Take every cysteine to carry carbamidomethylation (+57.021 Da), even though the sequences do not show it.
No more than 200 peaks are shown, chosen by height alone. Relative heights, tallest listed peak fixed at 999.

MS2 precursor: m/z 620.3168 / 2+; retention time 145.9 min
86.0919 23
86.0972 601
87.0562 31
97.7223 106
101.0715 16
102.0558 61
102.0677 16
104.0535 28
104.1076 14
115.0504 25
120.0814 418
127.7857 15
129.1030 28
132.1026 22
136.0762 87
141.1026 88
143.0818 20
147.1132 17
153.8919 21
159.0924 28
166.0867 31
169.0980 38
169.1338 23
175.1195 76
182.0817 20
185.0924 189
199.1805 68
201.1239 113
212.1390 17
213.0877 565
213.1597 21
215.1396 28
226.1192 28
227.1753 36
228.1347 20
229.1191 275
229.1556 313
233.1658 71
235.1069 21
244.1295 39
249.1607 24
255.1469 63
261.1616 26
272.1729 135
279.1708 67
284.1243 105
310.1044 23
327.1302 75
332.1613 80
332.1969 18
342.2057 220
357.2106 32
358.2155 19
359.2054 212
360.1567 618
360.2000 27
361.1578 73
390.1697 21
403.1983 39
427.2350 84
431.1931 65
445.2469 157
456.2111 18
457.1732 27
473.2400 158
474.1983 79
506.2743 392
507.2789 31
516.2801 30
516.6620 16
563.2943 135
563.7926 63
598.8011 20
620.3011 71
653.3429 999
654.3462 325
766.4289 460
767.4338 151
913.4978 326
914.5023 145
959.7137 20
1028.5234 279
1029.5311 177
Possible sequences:
#1 [Carbamyl]-APDFIFFSPR (prob. 0.90)
Mods: carbamylation on the N-terminus | Chemical formula: C60H82N14O15 | Precursor mass error: +8.6 ppm | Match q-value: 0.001 | Source protein: FERM domain-containing protein (NEMVEDRAFT_v1g247943, A7SXF9) | Position in protein: 266-275 | Protein's organism: Nematostella vectensis
Assignments: 86.10 is Imm-L/I | 87.06 is a1 | 115.05 is b1 | 120.08 is Imm-F | 175.12 is y1 | 185.09 is int. SP | 213.09 is int. PD | 233.17 is int. FI-CO | 235.11 is int. FS | 255.15 is y2-NH3 | 261.16 is int. FI | 272.17 is y2 | 327.13 is b3 | 332.16 is int. FSP | 359.21 is y3 | 360.16 is int. PDF | 361.16 is int. PDF iso1 | 473.24 is int. PDFI | 474.20 is b4 | 506.27 is y4 | 507.28 is y4 iso1 | 563.29 is y9²⁺ | 563.79 is y9²⁺ iso1 | 653.34 is y5 | 654.35 is y5 iso1 | 766.43 is y6 | 767.43 is y6 iso1 | 913.50 is y7 | 914.50 is y7 iso1 | 1028.52 is y8 | 1029.53 is y8 iso1

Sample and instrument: Origin (species): Nematostella vectensis. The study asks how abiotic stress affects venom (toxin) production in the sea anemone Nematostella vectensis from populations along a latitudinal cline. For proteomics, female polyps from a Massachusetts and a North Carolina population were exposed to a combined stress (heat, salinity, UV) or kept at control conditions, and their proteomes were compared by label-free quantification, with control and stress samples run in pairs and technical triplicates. Sample details: material: whole polyps (3 females pooled); strain: North Carolina population; treatment: control (20 °C, normal conditions). Cleavage enzyme: trypsin. Data were collected with HCD fragmentation on Q Exactive.